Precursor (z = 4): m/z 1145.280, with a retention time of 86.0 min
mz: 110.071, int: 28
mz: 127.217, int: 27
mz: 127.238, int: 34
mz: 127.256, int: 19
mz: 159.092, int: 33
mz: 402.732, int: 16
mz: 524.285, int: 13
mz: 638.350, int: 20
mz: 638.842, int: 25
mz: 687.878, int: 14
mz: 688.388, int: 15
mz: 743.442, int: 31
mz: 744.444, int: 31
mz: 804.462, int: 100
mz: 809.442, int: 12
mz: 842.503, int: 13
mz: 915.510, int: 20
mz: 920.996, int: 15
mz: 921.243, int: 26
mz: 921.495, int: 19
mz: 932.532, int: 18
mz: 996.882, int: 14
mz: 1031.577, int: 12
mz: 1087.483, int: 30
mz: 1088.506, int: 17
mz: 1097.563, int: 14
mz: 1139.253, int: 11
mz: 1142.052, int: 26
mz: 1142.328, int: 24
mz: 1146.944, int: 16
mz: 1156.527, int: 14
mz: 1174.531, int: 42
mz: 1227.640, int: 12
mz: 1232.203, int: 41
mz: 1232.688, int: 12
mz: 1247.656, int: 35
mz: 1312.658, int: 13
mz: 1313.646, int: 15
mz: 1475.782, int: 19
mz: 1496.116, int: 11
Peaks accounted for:
110.071 → imm H
159.092 → imm W
402.732 → y7++
804.462 → y7+
915.510 → y8-NH3+
932.532 → y8+
1031.577 → y9+
1087.483 → b10+
1156.527 → b11-H2O+
1174.531 → b11+
1247.656 → y11+
1475.782 → y13+
Peptide call: FAC[+57.0215]TAHTQGLSPGC[+57.0215]YDTYAADIDC[+57.0215]QWIDITDVQPGNYILK (confidence 60%)
Measured neutral mass: 4577.091 Da

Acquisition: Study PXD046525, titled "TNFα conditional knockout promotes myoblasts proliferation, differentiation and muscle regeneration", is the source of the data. The sample comes from Mus musculus. Protein cleavage by trypsin. Instrument: Orbitrap Exploris 480, HCD.